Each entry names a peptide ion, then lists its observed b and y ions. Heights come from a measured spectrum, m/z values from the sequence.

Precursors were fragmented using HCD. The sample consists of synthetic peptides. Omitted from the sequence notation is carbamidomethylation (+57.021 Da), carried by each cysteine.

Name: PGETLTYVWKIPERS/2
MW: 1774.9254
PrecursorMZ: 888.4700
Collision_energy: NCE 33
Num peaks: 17
155.081 26 b2
262.151 10 y2
284.124 48 b3
385.172 39 b4
488.246 100 y4
498.256 16 b5
599.304 15 b6
601.330 34 y5
729.425 30 y6
762.367 12 b7
861.435 17 b8
915.505 88 y7
1014.573 44 y8
1177.636 43 y9
1278.684 62 y10
1288.694 12 b11
1492.816 11 y12

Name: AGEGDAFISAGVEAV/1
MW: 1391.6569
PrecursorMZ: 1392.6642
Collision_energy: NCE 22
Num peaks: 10
632.325 38 y7
648.262 26 b7
745.409 33 y8
761.346 96 b8
848.378 31 b9
919.416 59 b10
976.437 20 b11
1075.505 100 b12
1204.548 79 b13
1275.585 66 b14

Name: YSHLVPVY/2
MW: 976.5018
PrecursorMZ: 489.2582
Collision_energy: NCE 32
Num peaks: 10
182.081 100 y1
281.150 8 y2
300.661 3 b5++
349.187 20 b6++
378.202 13 y3
388.162 44 b3
501.246 56 b4
600.314 83 b5
697.367 26 b6
796.435 10 b7

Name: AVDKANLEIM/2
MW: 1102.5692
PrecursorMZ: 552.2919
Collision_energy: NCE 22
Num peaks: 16
150.058 78 y1
171.113 14 b2
263.142 75 y2
286.140 2 b3
356.703 3 b7++
392.185 5 y3
414.235 2 b4
421.224 57 b8++
477.766 23 b9++
485.272 2 b5
505.269 2 y4
599.315 4 b6
712.399 11 b7
841.441 100 b8
933.471 12 y8
954.525 38 b9

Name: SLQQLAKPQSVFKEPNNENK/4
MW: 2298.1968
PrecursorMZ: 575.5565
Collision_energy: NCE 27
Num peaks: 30
147.113 5 y1
201.123 51 b2
261.156 14 y2
329.182 18 b3
358.172 9 y6++
422.693 2 y7++
457.241 11 b4
486.741 4 y8++
510.923 32 y13+++
553.621 26 y14+++
560.275 14 y9++
570.325 11 b5
577.300 67 y15+++
609.809 5 y10++
614.995 88 y16+++
618.284 2 y5
641.362 4 b6
653.325 12 y11++
657.681 100 y17+++
700.367 72 y18+++
715.337 30 y6
717.355 5 y12++
718.371 2 b19+++
765.881 70 y13++
829.928 9 y14++
844.380 12 y7
865.447 19 y15++
921.989 11 y16++
972.474 5 y8
1119.543 5 y9

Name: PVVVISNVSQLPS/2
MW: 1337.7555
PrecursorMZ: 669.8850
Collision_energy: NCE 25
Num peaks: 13
197.128 3 b2
203.103 100 y2
296.197 4 b3
316.187 10 y3
395.265 5 b4
508.349 6 b5
531.277 1 y5
595.381 2 b6
709.424 5 b7
808.493 12 b8
895.525 3 b9
1023.583 16 b10
1136.667 23 b11

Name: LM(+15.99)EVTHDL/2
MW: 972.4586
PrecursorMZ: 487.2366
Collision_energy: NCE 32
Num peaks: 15
132.102 12 y1
247.129 23 y2
261.127 37 b2
364.176 5 b6++
384.188 100 y3
421.689 16 b7++
430.695 21 y7++
485.235 90 y4
489.238 4 b4
584.304 39 y5
590.285 3 b5
713.346 98 y6
727.344 1 b6
842.371 6 b7
860.382 53 y7

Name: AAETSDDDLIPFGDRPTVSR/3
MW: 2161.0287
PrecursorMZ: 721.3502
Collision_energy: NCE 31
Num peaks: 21
143.081 32 b2
175.119 7 y1
272.124 11 b3
358.214 10 y6++
373.172 5 b4
444.238 2 y8++
517.773 1 y9++
559.320 7 y5
566.299 100 y10++
622.841 22 y11++
679.383 38 y12++
715.421 7 y6
736.896 35 y13++
794.410 33 y14++
851.923 35 y15++
895.439 61 y16++
945.963 55 y17++
950.950 1 b18++
1010.485 15 y18++
1046.003 2 y19++
1131.591 4 y10

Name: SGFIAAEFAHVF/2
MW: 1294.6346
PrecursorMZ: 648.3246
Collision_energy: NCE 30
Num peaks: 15
145.061 3 b2
166.086 9 y1
265.155 3 y2
292.129 100 b3
402.214 25 y3
405.213 13 b4
473.251 9 y4
476.250 9 b5
502.764 2 y9++
547.287 4 b6
620.319 13 y5
749.362 13 y6
820.399 44 y7
891.436 68 y8
1004.520 19 y9

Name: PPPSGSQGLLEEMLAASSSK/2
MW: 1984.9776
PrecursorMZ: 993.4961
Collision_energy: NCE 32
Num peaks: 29
147.113 8 y1
195.113 10 b2
234.145 15 y2
321.177 19 y3
379.198 2 b4
408.209 30 y4
436.219 2 b5
479.246 23 y5
523.251 4 b6
550.283 22 y6
651.310 4 b7
663.367 9 y7
708.331 2 b8
794.408 9 y8
821.415 10 b9
896.443 19 y18++
923.450 9 y9
934.499 8 b10
944.970 100 y19++
1052.493 8 y10
1063.542 6 b11
1165.577 8 y11
1192.584 10 b12
1278.661 2 y12
1323.625 6 b13
1335.682 5 y13
1436.709 3 b14
1507.746 3 b15
1791.879 4 y18

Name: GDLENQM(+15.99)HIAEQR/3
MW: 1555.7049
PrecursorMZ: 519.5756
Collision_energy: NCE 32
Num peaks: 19
173.056 20 b2
175.119 13 y1
286.140 17 b3
303.178 53 y2
377.204 17 y6++
415.182 4 b4
432.220 23 y3
450.721 21 y7++
503.257 97 y4
514.751 12 y8++
563.253 19 b10++
571.772 100 y9++
616.341 46 y5
627.775 46 b11++
636.294 73 y10++
692.836 28 y11++
753.400 57 y6
900.436 15 y7
1028.494 2 y8

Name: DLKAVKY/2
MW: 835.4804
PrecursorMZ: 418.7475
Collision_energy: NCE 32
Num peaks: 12
182.081 100 y1
229.118 13 b2
304.692 27 y5++
310.176 81 y2
357.213 17 b3
361.234 25 y6++
409.245 18 y3
428.250 88 b4
480.282 53 y4
527.319 45 b5
608.377 72 y5
655.414 7 b6

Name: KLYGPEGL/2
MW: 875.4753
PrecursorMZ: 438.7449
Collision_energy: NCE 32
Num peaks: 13
132.102 83 y1
189.123 100 y2
242.186 15 b2
280.166 3 b5++
373.198 2 b7++
405.250 29 b3
415.219 21 y4
462.271 69 b4
472.240 21 y5
559.324 10 b5
635.304 5 y6
688.366 35 b6
745.388 39 b7

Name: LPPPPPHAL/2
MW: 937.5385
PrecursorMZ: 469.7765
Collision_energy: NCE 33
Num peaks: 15
132.102 5 y1
203.139 5 y2
211.144 28 b2
267.655 2 y5++
308.197 2 b3
316.182 17 y6++
340.198 15 y3
364.708 33 y7++
404.229 4 b8++
413.235 33 y8++
437.251 15 y4
534.303 90 y5
631.356 72 y6
728.409 100 y7
825.462 2 y8